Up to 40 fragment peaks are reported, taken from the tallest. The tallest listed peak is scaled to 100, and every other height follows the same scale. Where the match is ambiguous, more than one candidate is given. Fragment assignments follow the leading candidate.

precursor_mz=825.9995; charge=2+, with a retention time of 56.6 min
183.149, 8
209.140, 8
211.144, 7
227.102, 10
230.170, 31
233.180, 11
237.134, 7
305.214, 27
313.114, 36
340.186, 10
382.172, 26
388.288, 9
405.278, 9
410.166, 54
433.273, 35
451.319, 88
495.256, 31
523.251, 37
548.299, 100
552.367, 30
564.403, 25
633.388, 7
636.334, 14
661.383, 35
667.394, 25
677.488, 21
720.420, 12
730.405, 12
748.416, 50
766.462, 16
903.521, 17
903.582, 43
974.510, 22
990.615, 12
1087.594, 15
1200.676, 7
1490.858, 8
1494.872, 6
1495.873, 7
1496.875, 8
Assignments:
| m/z | ion |
|---|---|
| 451.32 | y1 +K(tmtpro) |
| 564.40 | y2 +L |
| 677.49 | y3 +L |
| 903.58 | y5 +PE |
| 990.62 | y6 +S |
| 433.27 | b1 +(tmtpro)-Q |
| 548.30 | b2 +D |
| 661.38 | b3 +L |
| 748.42 | b4 +S |
| 974.51 | b6 +PE |
| 1087.59 | b7 +L |
| 1200.68 | b8 +L |
| 730.41 | b4-H2O |
| 405.28 | a1 |
| 633.39 | a3 |
| 720.42 | a4 |
| 227.10 | int(PE) |
| 340.19 | int(PEL) |
| 305.21 | tag ion |
ID: (tmtpro)-QDLSPELLK(tmtpro) (confidence 99%)
Mods: a TMTpro tag on the N-terminus and a TMTpro tag on K9
Elemental formula: C62[13C]14H129N13[15N]4O22
Explained intensity: 58%
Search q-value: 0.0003
Precursor neutral mass: 1649.984 Da

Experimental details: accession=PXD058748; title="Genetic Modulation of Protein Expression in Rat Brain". Taxon: Rattus norvegicus. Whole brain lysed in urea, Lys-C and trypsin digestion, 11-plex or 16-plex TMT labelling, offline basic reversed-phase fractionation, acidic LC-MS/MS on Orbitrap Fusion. Sample details: material: whole brain. Proteins were proteolysed with trypsin. The mass spectrometer used was Orbitrap Fusion, with HCD as the fragmentation method.